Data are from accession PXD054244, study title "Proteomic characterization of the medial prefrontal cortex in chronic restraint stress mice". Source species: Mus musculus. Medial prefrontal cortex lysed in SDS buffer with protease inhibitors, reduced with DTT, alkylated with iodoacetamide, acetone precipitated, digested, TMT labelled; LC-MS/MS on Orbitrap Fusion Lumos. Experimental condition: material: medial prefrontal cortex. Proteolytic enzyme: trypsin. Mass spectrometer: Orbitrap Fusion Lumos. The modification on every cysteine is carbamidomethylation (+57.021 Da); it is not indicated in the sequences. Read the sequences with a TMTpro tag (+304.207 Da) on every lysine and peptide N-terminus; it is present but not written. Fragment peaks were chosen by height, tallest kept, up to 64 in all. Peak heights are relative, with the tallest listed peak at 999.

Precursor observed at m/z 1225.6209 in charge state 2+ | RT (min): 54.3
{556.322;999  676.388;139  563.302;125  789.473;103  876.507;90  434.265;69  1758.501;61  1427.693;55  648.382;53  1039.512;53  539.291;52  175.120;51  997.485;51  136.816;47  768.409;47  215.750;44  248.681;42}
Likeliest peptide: EELLSFMGAEEAAPDPAGVGR
ID confidence: 90%
Other candidates: nothing close
Elemental formula: C100[13C]7H169N25[15N]2O36S
Cleavages seen: 10 of 20
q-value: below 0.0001
Source protein: SH2B adapter protein 1 (Sh2b1, Q91ZM2)
Residues: 250-270
Measured neutral mass: 2449.227 Da
Peak labels:
175.120  y1
556.322  y6
768.409  y8
1039.512  y11
1427.693  y15
434.265  b1
563.302  b2
676.388  b3
789.473  b4
876.507  b5
539.291  y6-NH3
648.382  a3